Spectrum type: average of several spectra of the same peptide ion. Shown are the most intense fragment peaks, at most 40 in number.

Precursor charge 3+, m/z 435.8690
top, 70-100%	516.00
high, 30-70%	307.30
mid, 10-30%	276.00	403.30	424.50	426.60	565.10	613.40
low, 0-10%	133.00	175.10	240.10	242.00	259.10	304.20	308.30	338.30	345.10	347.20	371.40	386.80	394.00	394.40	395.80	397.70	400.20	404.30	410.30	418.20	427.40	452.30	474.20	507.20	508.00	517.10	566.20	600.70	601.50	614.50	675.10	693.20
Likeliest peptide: DC(+57.02)C(+57.02)EKPIVER
Estimated probability: 99%
Modifications: carbamidomethylation on C2 and carbamidomethylation on C3; Elemental formula: C52H88N16O19S2; Calculated mass: 1304.5853 Da; Cleavages seen: 8 of 9; From protein: Albumin (ALB, P19121); Taxon: Gallus gallus; Order taken from the database: C3-E4
Explained peaks: y1 +R at 175.10; y2 +E at 304.20; y3 +V at 403.30; y5 +PI at 613.40; y5++ at 307.30; y6++ +K at 371.40; y8++ +C(+57.02)E at 516.00; y9+++ +C(+57.02) at 397.70; b2 +DC(+57.02) at 276.00; b4 +C(+57.02)E at 565.10; b5 +K at 693.20; b5++ at 347.20; b6++ +P at 395.80; b7++ +I at 452.30; y3 isotope at 404.30; y5 isotope at 614.50

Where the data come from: Organism of origin: Gallus gallus. These are CID spectra. Expect fragment mass errors of up to 0.5 m/z.